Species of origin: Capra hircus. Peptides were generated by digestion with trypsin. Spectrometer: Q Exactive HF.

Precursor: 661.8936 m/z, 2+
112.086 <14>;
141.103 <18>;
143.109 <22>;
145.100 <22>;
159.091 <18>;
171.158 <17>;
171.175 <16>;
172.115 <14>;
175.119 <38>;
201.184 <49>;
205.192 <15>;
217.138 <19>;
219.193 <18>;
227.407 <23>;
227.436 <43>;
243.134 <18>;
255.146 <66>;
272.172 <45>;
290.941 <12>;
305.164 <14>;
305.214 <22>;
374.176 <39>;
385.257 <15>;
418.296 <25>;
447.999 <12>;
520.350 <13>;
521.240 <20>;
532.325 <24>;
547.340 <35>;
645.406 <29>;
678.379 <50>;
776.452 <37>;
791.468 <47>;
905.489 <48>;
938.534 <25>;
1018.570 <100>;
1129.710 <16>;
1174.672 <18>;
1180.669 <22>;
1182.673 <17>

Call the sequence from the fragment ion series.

At charge 2+, a precursor m/z of 661.8936 gives a neutral mass of 1321.773 Da.

y ladder from the C-terminus, baseline water + proton = 19.018:
y1 175.119: +156.101 = R
y2 272.172: +97.053 = P
y3 385.257: +113.085 = L/I
y4 532.325: +147.068 = F
y5 645.406: +113.081 = L/I
y6 776.452: +131.046 = M
y7 905.489: +129.037 = E
Spacing between the final y ion and MH+: 417.29 = L/I with the terminal +304.21

For the b series, read from the N-terminus and start from a proton (1.007):
b1 418.296: +417.289 = L/I with the terminal +304.21
b2 547.340: +129.044 = E
b3 678.379: +131.039 = M
b4 791.468: +113.089 = L/I
b5 938.534: +147.066 = F
Delta (MH+ - H2O - last b): 366.24 = a stretch of undetermined residues

The matched peptide is (itraq8)-LEMIFIPR, calculated mass 1321.773 Da. Telling L from I takes more than these masses.

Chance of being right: 99%
Fragment annotation: imm R-NH3 112.086 | y1 175.119 | y2-NH3 255.146 | y2 272.172 | tag ion 305.214 | int. EMI 374.176 | y3 385.257 | b1 418.296 | int. EMIF 521.240 | y4 532.325 | b2 547.340 | y5 645.406 | b3 678.379 | y6 776.452 | b4 791.468 | y7 905.489 | b5 938.534